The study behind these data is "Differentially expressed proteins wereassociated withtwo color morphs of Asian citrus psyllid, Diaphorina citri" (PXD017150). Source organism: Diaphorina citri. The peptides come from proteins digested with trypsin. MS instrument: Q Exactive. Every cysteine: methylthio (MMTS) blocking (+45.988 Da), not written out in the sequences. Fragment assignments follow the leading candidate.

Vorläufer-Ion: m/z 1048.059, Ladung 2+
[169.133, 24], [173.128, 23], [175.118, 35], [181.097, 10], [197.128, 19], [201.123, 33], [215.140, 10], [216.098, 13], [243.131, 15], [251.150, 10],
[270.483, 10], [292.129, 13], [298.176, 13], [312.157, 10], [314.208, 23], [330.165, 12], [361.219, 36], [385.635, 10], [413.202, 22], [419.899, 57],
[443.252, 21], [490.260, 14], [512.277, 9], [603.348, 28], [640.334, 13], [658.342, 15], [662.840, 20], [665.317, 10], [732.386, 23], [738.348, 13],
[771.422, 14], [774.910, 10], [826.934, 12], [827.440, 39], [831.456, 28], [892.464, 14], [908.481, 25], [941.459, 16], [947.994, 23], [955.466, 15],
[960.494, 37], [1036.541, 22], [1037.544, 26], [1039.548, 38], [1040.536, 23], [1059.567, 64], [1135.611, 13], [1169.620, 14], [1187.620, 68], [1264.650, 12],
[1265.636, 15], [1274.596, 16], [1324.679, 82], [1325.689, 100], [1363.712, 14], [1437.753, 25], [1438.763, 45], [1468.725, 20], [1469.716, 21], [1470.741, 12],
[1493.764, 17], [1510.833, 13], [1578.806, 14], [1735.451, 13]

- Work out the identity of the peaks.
  175.118 y1
361.219 y3
490.260 y4
603.348 y5
732.386 y6
831.456 y7
960.494 y8
1059.567 y9
1187.620 y10
1324.679 y11
662.840 y11^2
1437.753 y12
826.934 y14^2
947.994 y16^2
201.123 b2
314.208 b3
443.252 b4
658.342 b6
771.422 b7
908.481 b8
1036.541 b9
1135.611 b10
1264.650 b11
1363.712 b12
1169.620 y10-H2O
774.910 y13-NH3^2
512.277 b5-H2O
640.334 b6-H2O
173.128 a2
1039.548 parent-NH3^2
215.140 internal LE-CO
216.098 internal SQ
243.131 internal LE
251.150 internal LH
312.157 internal LES-H2O
330.165 internal LES
1037.544 b9 iso1
1325.689 y11 iso1

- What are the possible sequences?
  SLLESQLHQVEVELESVR [0.99]

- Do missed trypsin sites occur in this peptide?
  Missed sites: 0.